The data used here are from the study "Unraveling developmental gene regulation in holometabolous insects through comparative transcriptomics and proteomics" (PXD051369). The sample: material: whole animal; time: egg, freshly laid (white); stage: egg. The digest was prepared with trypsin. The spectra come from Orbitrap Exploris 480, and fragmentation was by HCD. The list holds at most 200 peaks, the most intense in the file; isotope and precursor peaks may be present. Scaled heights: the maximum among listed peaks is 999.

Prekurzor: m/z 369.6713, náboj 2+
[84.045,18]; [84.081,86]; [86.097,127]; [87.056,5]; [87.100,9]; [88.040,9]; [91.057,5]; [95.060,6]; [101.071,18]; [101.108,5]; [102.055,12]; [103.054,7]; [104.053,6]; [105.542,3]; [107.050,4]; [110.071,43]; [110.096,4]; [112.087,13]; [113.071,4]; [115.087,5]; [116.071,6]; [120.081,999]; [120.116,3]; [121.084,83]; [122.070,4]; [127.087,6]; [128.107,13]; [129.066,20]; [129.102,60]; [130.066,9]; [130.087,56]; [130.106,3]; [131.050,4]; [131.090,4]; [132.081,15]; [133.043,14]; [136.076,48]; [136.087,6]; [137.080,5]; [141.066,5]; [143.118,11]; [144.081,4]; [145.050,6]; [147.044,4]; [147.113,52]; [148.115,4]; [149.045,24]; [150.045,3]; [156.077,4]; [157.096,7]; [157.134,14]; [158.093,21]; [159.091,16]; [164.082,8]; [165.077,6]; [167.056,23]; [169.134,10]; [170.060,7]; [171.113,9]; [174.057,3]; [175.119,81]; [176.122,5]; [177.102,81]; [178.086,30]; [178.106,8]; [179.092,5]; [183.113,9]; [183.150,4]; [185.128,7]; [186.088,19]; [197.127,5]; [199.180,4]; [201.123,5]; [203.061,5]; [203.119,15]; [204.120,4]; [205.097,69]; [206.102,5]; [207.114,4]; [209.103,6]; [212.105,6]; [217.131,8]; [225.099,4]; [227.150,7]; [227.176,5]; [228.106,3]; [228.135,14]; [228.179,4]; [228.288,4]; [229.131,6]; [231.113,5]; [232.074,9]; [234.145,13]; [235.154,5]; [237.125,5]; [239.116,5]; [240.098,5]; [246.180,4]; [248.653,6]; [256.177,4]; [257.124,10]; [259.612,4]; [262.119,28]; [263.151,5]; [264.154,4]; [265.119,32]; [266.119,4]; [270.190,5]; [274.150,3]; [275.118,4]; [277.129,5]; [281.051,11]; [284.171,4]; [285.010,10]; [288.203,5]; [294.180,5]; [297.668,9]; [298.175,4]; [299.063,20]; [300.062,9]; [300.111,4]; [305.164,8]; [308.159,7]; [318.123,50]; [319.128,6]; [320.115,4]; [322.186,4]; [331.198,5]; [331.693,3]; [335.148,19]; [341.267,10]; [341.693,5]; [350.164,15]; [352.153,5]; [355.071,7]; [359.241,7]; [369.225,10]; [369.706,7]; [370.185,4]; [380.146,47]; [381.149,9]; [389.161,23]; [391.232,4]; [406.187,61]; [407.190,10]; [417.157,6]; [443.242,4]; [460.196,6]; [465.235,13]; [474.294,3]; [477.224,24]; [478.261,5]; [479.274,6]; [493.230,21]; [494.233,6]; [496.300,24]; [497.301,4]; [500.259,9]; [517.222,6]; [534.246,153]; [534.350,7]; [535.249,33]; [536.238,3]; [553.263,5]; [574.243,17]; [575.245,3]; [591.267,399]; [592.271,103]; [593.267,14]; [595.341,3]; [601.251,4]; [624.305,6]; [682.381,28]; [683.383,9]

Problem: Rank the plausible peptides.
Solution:
* FGGAAC[Carbamidomethyl]R | 0.99

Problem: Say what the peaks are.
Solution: int GA-CO (101.071); R-NH3 immonium (112.087); F immonium (120.081); F immonium isotope (121.084); int GA (129.066); C(cam) immonium (133.043); y1-NH3 (158.093); y1 (175.119); y1 isotope (176.122); a2 (177.102); a2 isotope (178.106); int GGA (186.088); b2 (205.097); b2 isotope (206.102); int AC[Carbamidomethyl] (232.074); y4++ (239.116); int GGAA (257.124); b3 (262.119); y2-NH3 (318.123); y2-NH3 isotope (319.128); y2 (335.148); y3-NH3 (389.161); y3 (406.187); y3 isotope (407.190); y4-NH3 (460.196); y4 (477.224); y5-NH3 (517.222); y5 (534.246); y5 isotope (535.249); y6-NH3 (574.243); y6-NH3 isotope (575.245); y6 (591.267); y6 isotope (592.271)